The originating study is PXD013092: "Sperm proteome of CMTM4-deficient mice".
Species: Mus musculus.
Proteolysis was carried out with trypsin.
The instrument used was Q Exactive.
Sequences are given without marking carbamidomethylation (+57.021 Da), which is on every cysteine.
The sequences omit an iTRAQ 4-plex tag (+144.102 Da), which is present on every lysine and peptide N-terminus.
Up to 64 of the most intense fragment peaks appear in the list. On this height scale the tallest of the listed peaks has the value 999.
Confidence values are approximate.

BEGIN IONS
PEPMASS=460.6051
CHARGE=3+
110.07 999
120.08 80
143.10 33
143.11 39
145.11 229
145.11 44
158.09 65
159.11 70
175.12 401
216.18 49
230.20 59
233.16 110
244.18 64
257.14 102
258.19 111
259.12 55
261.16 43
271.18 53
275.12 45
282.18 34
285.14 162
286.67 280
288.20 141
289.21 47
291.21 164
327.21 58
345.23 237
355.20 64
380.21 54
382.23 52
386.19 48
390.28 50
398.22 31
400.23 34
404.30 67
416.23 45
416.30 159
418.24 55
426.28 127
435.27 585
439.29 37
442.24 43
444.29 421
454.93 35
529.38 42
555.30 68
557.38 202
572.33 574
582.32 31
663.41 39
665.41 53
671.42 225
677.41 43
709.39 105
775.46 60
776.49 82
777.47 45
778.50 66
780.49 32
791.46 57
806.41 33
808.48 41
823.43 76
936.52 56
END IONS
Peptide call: LSVLNHHFIR (high, 99%)
Bond coverage: 9 of 9
From protein: GPI inositol-deacylase (Pgap1, Q3UUQ7)
Location: 318-327
Precursor neutral mass: 1378.793 Da
Annotation: 175.12 (y1) | 288.20 (y2) | 435.27 (y3) | 572.33 (y4) | 286.67 (y4²⁺) | 709.39 (y5) | 355.20 (y5²⁺) | 823.43 (y6) | 936.52 (y7) | 258.19 (b1) | 345.23 (b2) | 444.29 (b3) | 557.38 (b4) | 671.42 (b5) | 808.48 (b6) | 158.09 (y1-NH3) | 271.18 (y2-NH3) | 418.24 (y3-NH3) | 555.30 (y4-NH3) | 806.41 (y6-NH3) | 327.21 (b2-H2O) | 426.28 (b3-H2O) | 791.46 (b6-NH3) | 230.20 (a1) | 416.30 (a3) | 529.38 (a4) | 780.49 (a6) | 454.93 (precursor-NH3³⁺) | 233.16 (int(FI-CO)) | 257.14 (int(HF-CO)) | 261.16 (int(FI)) | 275.12 (int(HH)) | 285.14 (int(HF)) | 398.22 (int(HFI)) | 110.07 (imm(H)) | 120.08 (imm(F)) | 145.11 (tag ion)